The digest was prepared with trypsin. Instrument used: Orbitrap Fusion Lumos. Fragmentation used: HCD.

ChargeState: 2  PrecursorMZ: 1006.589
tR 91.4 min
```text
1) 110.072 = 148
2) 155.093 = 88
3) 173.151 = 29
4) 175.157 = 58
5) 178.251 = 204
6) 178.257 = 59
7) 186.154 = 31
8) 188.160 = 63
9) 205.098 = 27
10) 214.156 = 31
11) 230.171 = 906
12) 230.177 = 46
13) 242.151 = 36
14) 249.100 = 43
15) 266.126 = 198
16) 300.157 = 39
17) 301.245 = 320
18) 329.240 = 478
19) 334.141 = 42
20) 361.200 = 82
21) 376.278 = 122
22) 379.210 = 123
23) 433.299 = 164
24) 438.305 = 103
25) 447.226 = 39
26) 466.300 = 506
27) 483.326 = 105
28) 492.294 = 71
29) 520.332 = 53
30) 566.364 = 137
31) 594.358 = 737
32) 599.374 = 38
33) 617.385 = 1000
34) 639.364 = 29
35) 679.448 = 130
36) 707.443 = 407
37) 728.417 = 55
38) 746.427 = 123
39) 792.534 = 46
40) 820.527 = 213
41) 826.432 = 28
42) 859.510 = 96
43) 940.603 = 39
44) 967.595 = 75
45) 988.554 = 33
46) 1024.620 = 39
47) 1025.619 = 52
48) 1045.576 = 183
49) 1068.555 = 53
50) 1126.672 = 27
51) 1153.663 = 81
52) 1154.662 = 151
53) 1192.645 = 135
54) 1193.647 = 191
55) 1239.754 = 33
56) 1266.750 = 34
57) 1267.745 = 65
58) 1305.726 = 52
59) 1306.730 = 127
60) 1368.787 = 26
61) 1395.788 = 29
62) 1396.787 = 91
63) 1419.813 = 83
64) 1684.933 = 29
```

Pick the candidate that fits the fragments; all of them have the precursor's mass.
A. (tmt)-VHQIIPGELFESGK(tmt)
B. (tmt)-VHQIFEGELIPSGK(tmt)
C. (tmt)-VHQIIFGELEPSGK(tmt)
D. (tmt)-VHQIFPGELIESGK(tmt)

The answer is (tmt)-VHQIIFGELEPSGK(tmt), option C.

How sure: 99%
Annotated peaks:
376.278	y1
433.299	y2
520.332	y3
617.385	y4
746.427	y5
859.510	y6
988.554	y7
1045.576	y8
1192.645	y9
1305.726	y10
329.240	b1
466.300	b2
594.358	b3
707.443	b4
820.527	b5
967.595	b6
1024.620	b7
1153.663	b8
1266.750	b9
1395.788	b10
599.374	y4-H2O
728.417	y5-H2O
301.245	a1
438.305	a2
566.364	a3
679.448	a4
792.534	a5
205.098	int. FG
214.156	int. QI-CO
242.151	int. QI
266.126	int. HQ
300.157	int. GEL
334.141	int. FGE
379.210	int. HQI
447.226	int. IFGE
492.294	int. HQII
110.072	imm(H)
230.171	intact tag
1193.647	y9+i